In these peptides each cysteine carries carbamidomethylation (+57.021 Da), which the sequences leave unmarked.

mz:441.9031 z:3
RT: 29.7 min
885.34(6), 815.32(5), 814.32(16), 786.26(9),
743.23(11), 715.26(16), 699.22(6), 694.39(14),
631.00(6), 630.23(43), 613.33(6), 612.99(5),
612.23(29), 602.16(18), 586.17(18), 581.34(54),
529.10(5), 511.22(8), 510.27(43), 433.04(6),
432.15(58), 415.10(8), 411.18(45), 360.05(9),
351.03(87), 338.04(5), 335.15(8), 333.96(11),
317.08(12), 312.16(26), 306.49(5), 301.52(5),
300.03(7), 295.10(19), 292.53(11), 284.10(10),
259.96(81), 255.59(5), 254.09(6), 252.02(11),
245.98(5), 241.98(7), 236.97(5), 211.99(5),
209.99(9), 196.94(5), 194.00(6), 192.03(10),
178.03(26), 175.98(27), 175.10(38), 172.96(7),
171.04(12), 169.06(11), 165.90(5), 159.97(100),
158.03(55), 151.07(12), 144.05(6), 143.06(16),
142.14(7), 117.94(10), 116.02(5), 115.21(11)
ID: CRDPTLAVVHR
Probability correct: 99%
Close rivals: -
Elemental formula: C55H94N20O16S | Error: -0.2 ppm | Matched intensity: 43% | Precursor neutral mass: 1322.687 Da | Residues the ladder does not order: C1-R2
Fragment matches: 175.10 -> y1 +R; 312.16 -> y2 +H; 411.18 -> y3 +V; 510.27 -> y4 +V; 255.59 -> y4²⁺; 581.34 -> y5 +A; 694.39 -> y6 +L; 317.08 -> b2 +CR; 432.15 -> b3 +D; 529.10 -> b4 +P; 630.23 -> b5 +T; 743.23 -> b6 +L; 814.32 -> b7 +A; 158.03 -> y1-NH3; 295.10 -> y2-NH3; 300.03 -> b2-NH3; 415.10 -> b3-NH3; 612.23 -> b5-H2O; 433.04 -> b3 M+1; 815.32 -> b7 M+1

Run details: The digest was prepared with trypsin. Acquired with HCD fragmentation. Low-resolution MS/MS; allow 0.5 m/z on fragment masses.